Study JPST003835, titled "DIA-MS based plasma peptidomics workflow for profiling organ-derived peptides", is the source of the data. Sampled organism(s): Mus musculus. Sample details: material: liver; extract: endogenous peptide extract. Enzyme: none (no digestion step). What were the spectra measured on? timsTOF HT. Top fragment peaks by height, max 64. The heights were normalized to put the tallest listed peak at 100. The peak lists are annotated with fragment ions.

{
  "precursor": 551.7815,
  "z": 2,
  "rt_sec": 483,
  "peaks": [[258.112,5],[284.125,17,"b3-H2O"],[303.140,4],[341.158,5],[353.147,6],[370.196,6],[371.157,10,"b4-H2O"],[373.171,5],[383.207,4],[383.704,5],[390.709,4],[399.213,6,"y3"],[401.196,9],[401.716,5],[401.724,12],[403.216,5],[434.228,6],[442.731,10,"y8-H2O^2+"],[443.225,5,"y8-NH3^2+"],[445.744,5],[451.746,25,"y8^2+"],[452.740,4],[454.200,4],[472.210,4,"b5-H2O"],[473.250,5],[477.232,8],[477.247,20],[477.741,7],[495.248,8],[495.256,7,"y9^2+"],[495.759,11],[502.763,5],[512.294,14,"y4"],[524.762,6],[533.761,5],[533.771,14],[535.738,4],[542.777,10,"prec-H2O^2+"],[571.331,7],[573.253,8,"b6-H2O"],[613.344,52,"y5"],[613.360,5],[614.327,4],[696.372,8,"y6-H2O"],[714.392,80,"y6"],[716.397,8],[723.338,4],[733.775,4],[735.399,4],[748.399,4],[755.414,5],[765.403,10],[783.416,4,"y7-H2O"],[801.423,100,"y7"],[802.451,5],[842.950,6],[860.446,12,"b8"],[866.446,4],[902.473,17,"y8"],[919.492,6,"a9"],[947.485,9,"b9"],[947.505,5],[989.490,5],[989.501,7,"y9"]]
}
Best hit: [Acetyl]-ASTSTTIRSH
Reliability: 99%
Alternatives: none
Mods: acetylation on the N-terminus; Elemental formula: C44H75N15O18; Precursor error: +6.3 ppm; Bonds covered: 9 of 9; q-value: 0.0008; Observed mass: 1101.548 Da